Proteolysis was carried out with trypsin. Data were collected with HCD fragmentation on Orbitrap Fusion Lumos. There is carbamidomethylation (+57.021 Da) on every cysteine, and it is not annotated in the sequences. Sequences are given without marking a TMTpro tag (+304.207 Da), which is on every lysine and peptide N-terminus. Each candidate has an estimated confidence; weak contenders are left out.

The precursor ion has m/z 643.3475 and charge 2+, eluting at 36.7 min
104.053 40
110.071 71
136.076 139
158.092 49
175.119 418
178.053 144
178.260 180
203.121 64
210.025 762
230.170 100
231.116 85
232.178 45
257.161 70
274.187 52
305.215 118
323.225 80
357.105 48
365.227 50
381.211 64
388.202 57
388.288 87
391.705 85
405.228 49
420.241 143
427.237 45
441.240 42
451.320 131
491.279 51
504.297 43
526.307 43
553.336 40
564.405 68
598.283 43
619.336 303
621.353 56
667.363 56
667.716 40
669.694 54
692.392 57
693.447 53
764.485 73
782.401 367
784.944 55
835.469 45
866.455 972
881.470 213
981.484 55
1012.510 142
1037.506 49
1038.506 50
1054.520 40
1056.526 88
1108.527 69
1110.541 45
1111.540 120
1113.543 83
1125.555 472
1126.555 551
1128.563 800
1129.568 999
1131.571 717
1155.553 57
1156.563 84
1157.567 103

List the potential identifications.
DAQYVMVR - 0.99

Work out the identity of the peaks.
imm M (104.05), imm Y (136.08), y1-NH3 (158.09), y1 (175.12), y2-NH3 (257.16), y2 (274.19), intact tag (305.22), y3-NH3 (388.20), y3 (405.23), b1 (420.24), b2 (491.28), y4 (504.30), b3 (619.34), y5 (667.36), b4 (782.40), y7 (866.46), b5 (881.47), b6 (1012.51)

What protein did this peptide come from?
Desmoglein-2 (Dsg2, O55111), residues 1013 to 1020 (not unique: other genes encoding it, 1).

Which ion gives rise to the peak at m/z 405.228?
The identity of the m/z 405.228 peak is y3: the last 3 residues (MVR), charge 1+.

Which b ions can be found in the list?
b1, b2, b3, b4, b5 and b6.

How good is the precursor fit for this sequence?
Error -1.3 ppm vs. calculated m/z 643.3483.